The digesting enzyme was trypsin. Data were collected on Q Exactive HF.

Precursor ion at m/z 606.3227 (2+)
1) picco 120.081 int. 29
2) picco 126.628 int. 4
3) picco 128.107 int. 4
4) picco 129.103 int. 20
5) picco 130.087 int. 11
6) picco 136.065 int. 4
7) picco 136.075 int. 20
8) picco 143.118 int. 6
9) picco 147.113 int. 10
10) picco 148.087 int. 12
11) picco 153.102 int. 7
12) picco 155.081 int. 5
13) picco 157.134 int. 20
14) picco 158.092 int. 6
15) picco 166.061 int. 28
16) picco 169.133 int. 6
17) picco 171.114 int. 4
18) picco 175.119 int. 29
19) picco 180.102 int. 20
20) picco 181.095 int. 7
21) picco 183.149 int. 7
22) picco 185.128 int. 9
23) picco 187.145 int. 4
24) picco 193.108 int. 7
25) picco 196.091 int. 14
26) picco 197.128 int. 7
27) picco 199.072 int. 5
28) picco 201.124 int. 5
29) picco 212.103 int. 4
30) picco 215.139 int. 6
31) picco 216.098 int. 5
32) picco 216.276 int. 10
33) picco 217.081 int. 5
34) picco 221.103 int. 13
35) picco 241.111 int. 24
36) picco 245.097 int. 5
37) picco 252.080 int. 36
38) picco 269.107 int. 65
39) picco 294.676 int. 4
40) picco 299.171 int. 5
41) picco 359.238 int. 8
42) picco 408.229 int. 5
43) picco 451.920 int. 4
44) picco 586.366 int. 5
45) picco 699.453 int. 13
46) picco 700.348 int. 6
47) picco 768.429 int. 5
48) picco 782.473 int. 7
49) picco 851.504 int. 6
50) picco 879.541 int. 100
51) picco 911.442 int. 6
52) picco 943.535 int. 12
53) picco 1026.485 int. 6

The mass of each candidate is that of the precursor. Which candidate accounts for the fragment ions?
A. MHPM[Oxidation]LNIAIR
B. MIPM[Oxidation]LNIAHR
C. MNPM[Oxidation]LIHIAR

Candidate A.

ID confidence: very strong, 99%
Labelled peaks: y1+ (175.119); y3+ (359.238); y5+ (586.366); y6+ (699.453); y8+ (943.535); b2+ (269.107); y1-NH3+ (158.092); y8-CH4SO+ (879.541); a2+ (241.111); int. NIA (299.171)